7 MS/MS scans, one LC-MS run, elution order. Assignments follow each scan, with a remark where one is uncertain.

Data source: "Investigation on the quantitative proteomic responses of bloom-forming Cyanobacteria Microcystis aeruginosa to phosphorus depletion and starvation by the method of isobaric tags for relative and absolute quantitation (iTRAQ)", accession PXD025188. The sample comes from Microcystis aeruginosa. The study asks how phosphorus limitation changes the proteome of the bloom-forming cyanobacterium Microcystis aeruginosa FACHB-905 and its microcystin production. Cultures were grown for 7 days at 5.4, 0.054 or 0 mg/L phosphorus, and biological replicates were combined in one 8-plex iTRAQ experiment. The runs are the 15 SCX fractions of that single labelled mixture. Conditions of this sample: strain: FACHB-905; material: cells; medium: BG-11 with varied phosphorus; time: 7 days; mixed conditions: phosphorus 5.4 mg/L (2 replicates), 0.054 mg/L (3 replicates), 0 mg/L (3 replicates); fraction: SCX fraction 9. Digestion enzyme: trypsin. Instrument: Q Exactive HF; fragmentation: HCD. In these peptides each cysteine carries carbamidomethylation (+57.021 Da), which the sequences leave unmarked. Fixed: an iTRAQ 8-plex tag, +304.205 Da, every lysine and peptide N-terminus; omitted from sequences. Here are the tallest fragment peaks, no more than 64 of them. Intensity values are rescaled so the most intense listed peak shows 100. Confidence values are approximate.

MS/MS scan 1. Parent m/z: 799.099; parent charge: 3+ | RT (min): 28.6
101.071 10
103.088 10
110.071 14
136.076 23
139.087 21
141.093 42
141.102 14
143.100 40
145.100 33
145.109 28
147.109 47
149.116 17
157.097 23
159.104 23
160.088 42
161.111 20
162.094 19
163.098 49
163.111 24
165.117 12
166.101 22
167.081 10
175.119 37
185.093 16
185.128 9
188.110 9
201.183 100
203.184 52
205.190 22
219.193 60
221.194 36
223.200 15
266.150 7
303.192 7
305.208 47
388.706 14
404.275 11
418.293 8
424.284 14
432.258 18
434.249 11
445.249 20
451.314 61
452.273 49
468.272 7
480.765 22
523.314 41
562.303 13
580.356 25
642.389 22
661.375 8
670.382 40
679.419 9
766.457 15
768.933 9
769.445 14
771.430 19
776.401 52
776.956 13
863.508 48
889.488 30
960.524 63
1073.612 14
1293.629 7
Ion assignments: 451.31 y1 +K; 580.36 y2 +E; 679.42 y3 +V; 766.46 y4 +S; 863.51 y5 +P; 432.26 y5^2; 434.25 b1 +E; 562.30 b2 +Q; 661.38 b3 +V; 776.40 b4 +D; 889.49 b5 +L; 960.52 b6 +A; 1073.61 b7 +L; 101.07 Q immonium; 305.21 whole tag
First choice: EQVDLALADN[+0.9840]SAPSVEK
Estimated confidence: 55%
Also possible: EQVDLALADNSAPSVEK with an M+1 precursor, 35%
Either deamidation, or the instrument picked a heavier isotope.
Protein: Acetyl-coenzyme A synthetase (acsA, B0JJ36)
Taxon: Microcystis aeruginosa

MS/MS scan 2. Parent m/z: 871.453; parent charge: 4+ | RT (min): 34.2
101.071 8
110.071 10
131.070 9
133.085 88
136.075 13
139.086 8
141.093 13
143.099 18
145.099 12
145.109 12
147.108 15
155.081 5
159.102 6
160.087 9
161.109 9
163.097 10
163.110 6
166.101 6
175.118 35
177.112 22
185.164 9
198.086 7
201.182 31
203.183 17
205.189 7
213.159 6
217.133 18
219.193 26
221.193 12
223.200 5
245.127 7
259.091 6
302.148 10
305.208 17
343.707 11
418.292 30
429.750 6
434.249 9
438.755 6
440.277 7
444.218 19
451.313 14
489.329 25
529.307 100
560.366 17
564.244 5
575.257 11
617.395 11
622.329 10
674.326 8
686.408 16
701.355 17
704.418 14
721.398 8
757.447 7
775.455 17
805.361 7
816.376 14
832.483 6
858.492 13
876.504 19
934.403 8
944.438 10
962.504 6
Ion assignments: 175.12 y1 +R; 529.31 y5; 701.36 y7 +GD; 816.38 y8 +N[+0.9840]; 944.44 y9 +Q; 418.29 b1 +L; 489.33 b2 +A; 560.37 b3 +A; 617.40 b4 +G; 704.42 b5 +S; 775.46 b6 +A; 876.50 b7 +T; 686.41 b5-H2O; 757.45 b6-H2O; 858.49 b7-H2O; 302.15 int PFG; 564.24 int PFGFD; 101.07 Q immonium; 136.08 Y immonium; 305.21 whole tag
First choice: LAAGSATPFGFDYKSTTTLQN[+0.9840]GDPASVR with an M+1 precursor
Estimated confidence: 85%
Calculated monoisotopic mass: 3480.7986 Da
Bonds covered: 12 of 27
Protein: Porin type major outer membrane protein (MAE_06090, B0JPC0)
Taxon: Microcystis aeruginosa

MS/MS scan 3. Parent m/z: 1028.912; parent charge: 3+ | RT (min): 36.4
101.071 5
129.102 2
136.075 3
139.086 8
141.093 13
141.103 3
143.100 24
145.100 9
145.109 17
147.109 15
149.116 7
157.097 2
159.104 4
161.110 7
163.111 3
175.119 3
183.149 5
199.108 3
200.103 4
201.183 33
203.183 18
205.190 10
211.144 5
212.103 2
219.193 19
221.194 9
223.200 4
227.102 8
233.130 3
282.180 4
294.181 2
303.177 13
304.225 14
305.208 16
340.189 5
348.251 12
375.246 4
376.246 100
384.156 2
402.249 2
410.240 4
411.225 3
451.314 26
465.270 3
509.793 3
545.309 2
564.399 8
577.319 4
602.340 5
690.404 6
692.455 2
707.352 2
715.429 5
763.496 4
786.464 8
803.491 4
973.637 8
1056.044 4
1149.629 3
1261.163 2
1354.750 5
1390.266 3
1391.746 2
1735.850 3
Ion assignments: 451.31 y1 +K; 564.40 y2 +I; 692.46 y3 +Q; 763.50 y4 +A; 973.64 y6 +PI; 1149.63 y17^2; 1354.75 y21^2; 376.25 b1 +A; 602.34 b3 +PE; 715.43 b4 +L; 786.46 b5 +A; 1056.04 b16^2; 348.25 a1; 282.18 int LAP; 410.24 int PIAQ; 411.23 int PELA; 101.07 Q immonium
First choice: APELAPNQELRDEITEPIAQIK with an M+1 precursor
Estimated confidence: 90%
Calculated monoisotopic mass: 3082.7124 Da
Bonds covered: 9 of 21
Protein: Glucose-6-phosphate isomerase (pgi, B0JVE7)
Taxon: Microcystis aeruginosa

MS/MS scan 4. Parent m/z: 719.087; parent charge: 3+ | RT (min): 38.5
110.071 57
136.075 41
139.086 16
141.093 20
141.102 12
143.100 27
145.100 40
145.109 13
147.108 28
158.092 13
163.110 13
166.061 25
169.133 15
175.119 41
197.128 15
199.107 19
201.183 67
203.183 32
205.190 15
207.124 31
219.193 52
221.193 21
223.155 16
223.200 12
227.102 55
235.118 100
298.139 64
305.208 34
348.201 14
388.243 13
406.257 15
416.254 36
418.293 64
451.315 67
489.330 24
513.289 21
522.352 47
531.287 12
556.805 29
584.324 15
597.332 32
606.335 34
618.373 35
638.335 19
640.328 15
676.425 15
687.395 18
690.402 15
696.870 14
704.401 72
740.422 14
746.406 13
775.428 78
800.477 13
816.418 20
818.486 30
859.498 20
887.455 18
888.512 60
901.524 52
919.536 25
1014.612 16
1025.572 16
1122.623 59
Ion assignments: 175.12 y1 +R; 775.43 y7; 888.51 y8 +I; 1025.57 y9 +H; 513.29 y9^2; 1122.62 y10 +P; 418.29 b1 +L; 489.33 b2 +A; 618.37 b3 +E; 818.49 b5 +SL; 919.54 b6 +T; 158.09 y1-NH3; 687.40 b4-H2O; 800.48 b5-H2O; 901.52 b6-H2O; 1014.61 b7-H2O; 348.20 int IPH; 110.07 H immonium
First choice: LAESLTIPHISTGEILR with an M+1 precursor
Estimated confidence: 99%
Calculated monoisotopic mass: 2153.2363 Da
Bonds covered: 10 of 16
Protein: Adenylate kinase (adk, B0JHY4)
Taxon: Microcystis aeruginosa

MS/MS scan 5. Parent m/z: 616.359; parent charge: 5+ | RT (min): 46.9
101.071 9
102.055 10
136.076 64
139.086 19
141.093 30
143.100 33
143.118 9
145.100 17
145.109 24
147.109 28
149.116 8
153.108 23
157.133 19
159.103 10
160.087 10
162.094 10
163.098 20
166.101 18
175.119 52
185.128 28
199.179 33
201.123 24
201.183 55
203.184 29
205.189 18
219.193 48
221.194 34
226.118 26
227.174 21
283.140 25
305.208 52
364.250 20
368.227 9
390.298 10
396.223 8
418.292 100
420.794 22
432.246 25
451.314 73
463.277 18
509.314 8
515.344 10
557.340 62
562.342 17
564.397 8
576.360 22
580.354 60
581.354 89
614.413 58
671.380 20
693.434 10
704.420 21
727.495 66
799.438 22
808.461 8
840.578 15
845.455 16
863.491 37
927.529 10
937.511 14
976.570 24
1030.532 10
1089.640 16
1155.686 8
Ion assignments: 175.12 y1 +R; 557.34 y5; 671.38 y6 +N; 799.44 y7 +Q; 845.46 y12^2; 937.51 y14^2 +AI; 418.29 b1 +I; 581.35 b2 +Y; 863.49 b5 +PQG; 976.57 b6 +I; 1089.64 b7 +L; 390.30 a1; 283.14 int PQG; 396.22 int PQGI; 101.07 Q immonium; 136.08 Y immonium
First choice: IYPQGILIAIDDLDKQNPSVVR with an M+2 precursor
Estimated confidence: 99%
Calculated monoisotopic mass: 3074.7589 Da
Bonds covered: 11 of 21
Protein: Orc1-like AAA ATPase domain-containing protein (MAE_46110, B0JUI5)
Taxon: Microcystis aeruginosa

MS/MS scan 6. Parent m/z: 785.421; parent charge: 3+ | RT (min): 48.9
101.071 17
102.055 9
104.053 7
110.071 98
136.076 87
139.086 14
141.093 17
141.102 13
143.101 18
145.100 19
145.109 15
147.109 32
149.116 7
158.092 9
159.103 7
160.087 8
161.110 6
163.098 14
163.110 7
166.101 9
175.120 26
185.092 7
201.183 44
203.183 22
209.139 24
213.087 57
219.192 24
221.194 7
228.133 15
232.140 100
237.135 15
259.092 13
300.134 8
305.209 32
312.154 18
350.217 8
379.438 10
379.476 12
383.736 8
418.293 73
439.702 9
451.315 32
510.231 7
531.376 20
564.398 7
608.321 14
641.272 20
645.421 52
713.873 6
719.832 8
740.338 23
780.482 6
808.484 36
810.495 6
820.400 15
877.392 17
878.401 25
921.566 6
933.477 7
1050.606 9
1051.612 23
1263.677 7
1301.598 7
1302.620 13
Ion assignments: 175.12 y1 +R; 232.14 y2 +G; 510.23 y4 +YD; 641.27 y5 +M; 740.34 y6 +V; 877.39 y7 +H; 418.29 b1 +L; 531.38 b2 +L; 645.42 b3 +N; 808.48 b4 +Y; 921.57 b5 +I; 1050.61 b6 +E; 158.09 y1-NH3; 185.09 int PD-CO; 209.14 int HV-CO; 213.09 int PD; 228.13 int LN; 237.14 int HV; 312.15 int PDV; 350.22 int VIH; 102.06 E immonium; 104.05 M immonium; 110.07 H immonium; 136.08 Y immonium; 305.21 whole tag; 878.40 y7 iso1; 1051.61 b6 iso1
First choice: LLNYIEPDVIHVMYDGR with an M+3 precursor
Estimated confidence: 99%
Calculated monoisotopic mass: 2350.2298 Da
Bonds covered: 12 of 16
Protein: ABC-transporter ATP-binding protein (MAE_23080, B0JGC5)
Taxon: Microcystis aeruginosa

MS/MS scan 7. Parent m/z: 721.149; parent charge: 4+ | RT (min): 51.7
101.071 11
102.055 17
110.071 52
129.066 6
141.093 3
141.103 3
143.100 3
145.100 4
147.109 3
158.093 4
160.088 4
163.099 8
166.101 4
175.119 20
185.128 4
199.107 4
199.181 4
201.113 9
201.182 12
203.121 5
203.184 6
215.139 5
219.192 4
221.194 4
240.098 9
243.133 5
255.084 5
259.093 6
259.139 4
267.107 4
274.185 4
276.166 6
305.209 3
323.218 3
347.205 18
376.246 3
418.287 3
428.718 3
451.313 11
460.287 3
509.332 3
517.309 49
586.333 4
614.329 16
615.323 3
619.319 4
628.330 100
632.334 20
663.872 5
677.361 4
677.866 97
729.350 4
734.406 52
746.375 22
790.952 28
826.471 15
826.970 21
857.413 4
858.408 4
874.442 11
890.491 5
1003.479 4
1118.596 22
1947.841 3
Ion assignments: 175.12 y1 +R; 276.17 y2 +T; 347.21 y3 +A; 460.29 y4 +L; 517.31 y5 +G; 632.33 y6 +N[+0.9840]; 746.38 y7 +N; 874.44 y8 +Q; 1003.48 y9 +E; 615.32 y11^2 +LL; 890.49 b5; 1118.60 b7 +VE; 628.33 b8^2 +H; 677.87 b9^2 +V; 734.41 b10^2 +I; 790.95 b11^2 +I; 826.47 b12^2 +A; 158.09 y1-NH3; 259.14 y2-NH3; 614.33 y6-H2O; 729.35 y7-NH3; 857.41 y8-NH3; 428.72 y8-H2O^2; 619.32 b8-H2O^2; 185.13 int IA; 215.14 int TL; 243.13 int LE; 267.11 int EH; 101.07 Q immonium; 102.06 E immonium; 110.07 H immonium; 826.97 b12^2 iso1
First choice: NQTLEVEHVIIALLEQNN[+0.9840]GLATR with an M+1 precursor
Estimated confidence: 90%
Calculated monoisotopic mass: 2879.5659 Da
Bonds covered: 16 of 22
Protein: Chaperone protein ClpB (clpB, B0JQ24)
Taxon: Microcystis aeruginosa